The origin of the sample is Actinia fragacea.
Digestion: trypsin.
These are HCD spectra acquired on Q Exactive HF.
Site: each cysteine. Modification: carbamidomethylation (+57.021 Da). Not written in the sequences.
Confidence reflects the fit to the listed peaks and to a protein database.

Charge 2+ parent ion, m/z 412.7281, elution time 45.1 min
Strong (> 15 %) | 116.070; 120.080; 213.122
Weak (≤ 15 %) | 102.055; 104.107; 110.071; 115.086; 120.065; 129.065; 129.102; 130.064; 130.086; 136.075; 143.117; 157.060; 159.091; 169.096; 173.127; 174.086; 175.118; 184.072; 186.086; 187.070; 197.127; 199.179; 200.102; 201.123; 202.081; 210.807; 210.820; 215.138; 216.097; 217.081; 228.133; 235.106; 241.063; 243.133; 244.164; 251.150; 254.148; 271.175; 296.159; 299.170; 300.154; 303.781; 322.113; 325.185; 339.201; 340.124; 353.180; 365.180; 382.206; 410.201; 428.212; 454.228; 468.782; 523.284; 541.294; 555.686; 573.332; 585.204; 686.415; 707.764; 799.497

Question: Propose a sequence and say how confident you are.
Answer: EIANLAPP (almost certain, 98%)

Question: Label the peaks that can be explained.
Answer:
m/z 116.070: y1+
m/z 213.122: y2+
m/z 243.133: b2+
m/z 428.212: b4+
m/z 541.294: b5+
m/z 296.159: b3-H2O+
m/z 410.201: b4-H2O+
m/z 523.284: b5-H2O+
m/z 102.055: a1+
m/z 215.138: a2+
m/z 299.170: int IAN

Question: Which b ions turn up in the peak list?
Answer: b2, b4 and b5.

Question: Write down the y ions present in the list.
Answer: y1 and y2.

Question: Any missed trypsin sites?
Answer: No site was missed.

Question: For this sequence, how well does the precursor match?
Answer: Calculated m/z: 412.7293; error: -2.8 ppm.